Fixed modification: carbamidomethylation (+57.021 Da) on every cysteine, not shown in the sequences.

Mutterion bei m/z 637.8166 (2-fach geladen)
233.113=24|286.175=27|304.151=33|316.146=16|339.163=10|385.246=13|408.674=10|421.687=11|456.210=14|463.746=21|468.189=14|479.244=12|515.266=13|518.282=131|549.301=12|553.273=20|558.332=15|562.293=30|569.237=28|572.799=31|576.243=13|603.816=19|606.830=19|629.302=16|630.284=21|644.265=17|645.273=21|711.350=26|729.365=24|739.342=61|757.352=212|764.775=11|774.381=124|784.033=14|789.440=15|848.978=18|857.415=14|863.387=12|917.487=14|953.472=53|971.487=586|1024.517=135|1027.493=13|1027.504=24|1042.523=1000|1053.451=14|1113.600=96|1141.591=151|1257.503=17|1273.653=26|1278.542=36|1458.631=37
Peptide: EPMQTGIK(hib)AVD (high, 85%); or another sequence or form (very low, 15%)
Precursor error: -2.9 ppm; Explained intensity: 79%; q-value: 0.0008; Measured neutral mass: 1273.619 Da
Ion assignments:
- b9, 1042.523
- b8, 971.487
- b7, 757.352
- b10, 1141.591
- b9-H2O, 1024.517
- y4, 518.282
- a10, 1113.600
- b7-H2O, 739.342
- b8-H2O, 953.472
- y3, 304.151
- b10-H2O++, 562.293
- b5-H2O, 569.237
- K(hib)A internal, 286.175
- y2, 233.113
- b6, 644.265
- precursor-NH3++, 629.302
- y7, 789.440
- y8, 917.487
- b4-H2O, 468.189
- GIK(hib) internal, 385.246

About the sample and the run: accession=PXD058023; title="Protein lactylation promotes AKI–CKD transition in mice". The sample comes from Mus musculus. Sample conditions: material: kidney. For digestion, trypsin was used. The peptides were measured on timsTOF Pro. Where isotope peaks gave a fragment's charge, it was converted to its singly charged m/z.